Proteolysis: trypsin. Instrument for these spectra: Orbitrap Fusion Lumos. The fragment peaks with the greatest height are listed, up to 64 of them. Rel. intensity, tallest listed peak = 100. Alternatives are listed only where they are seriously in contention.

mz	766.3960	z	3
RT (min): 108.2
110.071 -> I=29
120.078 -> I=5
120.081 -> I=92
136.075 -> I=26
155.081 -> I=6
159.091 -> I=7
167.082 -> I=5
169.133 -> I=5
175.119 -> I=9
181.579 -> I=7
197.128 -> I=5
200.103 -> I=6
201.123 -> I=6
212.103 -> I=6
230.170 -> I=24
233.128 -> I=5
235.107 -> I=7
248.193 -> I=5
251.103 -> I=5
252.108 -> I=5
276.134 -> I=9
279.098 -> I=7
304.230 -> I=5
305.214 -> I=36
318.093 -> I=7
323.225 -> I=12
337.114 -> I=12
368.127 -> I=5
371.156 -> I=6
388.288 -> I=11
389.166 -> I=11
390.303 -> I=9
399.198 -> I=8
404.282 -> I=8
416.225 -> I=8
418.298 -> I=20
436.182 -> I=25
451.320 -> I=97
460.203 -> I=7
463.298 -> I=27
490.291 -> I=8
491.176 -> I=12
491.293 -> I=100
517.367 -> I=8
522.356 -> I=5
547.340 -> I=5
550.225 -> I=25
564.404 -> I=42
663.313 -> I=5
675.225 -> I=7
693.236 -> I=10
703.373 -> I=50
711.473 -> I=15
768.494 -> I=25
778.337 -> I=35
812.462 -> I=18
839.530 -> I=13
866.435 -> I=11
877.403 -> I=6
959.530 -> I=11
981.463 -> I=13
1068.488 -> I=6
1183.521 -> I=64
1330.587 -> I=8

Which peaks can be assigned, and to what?
b1: 491.29
y1: 451.32
Imm-F: 120.08
b7: 1183.52
b3: 703.37
y2: 564.40
cleaved tag: 305.21
a1: 463.30
Imm-Y: 136.08
y4: 768.49
y3: 711.47
y5: 839.53
b5: 981.46
int PDYD: 491.18
b4: 866.44
int PDYDSD: 693.24
int FQ: 276.13
b8: 1330.59
int DY: 279.10
int DSD: 318.09
Imm-W: 159.09
int QA: 200.10
b6: 1068.49
int DY-CO: 251.10

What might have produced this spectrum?
[TMTpro]-WPDYDSDFQAGFIK[TMTpro]
ID confidence: near certain

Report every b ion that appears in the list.
b1, b3, b4, b5, b6, b7 and b8.